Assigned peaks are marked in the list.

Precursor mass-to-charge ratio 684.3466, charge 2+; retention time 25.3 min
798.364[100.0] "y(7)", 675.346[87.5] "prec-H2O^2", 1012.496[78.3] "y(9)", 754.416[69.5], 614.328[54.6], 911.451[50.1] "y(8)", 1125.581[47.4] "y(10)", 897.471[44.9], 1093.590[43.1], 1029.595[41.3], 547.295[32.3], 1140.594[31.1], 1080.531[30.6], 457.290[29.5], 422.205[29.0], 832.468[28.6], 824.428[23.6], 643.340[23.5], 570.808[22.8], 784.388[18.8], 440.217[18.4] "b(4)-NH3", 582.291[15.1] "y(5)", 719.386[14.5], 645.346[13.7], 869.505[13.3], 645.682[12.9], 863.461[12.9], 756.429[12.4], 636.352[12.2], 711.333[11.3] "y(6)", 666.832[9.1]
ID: QNLTISENSFSK (0.99)
PTMs: none
Error: +4.2 ppm
Backbone bonds with an ion: 6 of 11
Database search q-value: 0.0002

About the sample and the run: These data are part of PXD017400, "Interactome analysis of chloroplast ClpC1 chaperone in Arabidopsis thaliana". The material is from Arabidopsis thaliana. The sample was digested using trypsin. What were the spectra measured on? Q Exactive.